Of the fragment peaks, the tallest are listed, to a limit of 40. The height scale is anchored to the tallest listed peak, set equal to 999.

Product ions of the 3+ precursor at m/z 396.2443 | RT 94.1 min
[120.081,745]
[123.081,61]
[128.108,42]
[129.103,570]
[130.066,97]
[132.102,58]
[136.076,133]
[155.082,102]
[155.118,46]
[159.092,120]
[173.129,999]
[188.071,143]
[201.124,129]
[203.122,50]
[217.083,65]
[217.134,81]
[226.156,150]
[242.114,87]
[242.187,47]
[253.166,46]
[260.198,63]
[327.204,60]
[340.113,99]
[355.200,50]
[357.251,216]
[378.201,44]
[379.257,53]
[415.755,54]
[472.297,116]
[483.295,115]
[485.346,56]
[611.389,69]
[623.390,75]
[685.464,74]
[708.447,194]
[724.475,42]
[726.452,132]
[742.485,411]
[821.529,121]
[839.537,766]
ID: SLFPGSLKPKL - 0.99
Modifications: none; Share of listed intensity explained: 64%; Protein: Ribosomal protein S6 kinase delta-1 (RPS6KC1, Q96S38); Protein's organism: Homo sapiens; Stretches of unproven order: S1-L2, S6-L7
Assigned peaks:
m/z 173.13: a2
m/z 839.54: y8
m/z 120.08: Imm-F
m/z 742.49: y7
m/z 357.25: y3
m/z 226.16: int(KP)
m/z 201.12: b2
m/z 821.53: y8-H2O
m/z 483.30: int(PGSLK)
m/z 155.08: int(PG)
m/z 242.11: int(PGS)
m/z 685.46: y6
m/z 260.20: y2
m/z 132.10: y1
m/z 485.35: y4
m/z 355.20: int(PGSL)
m/z 242.19: y2-H2O
m/z 724.48: y7-H2O

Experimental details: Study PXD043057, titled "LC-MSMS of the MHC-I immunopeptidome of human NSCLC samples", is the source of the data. The sample originates from Homo sapiens. Sample conditions: material: lung tumor tissue; clinical group: non-small cell lung carcinoma; extract: MHC class I immunoprecipitation (W6/32), eluted peptides. The peptides went into the measurement without being digested by a protease. Measured on orbitrap.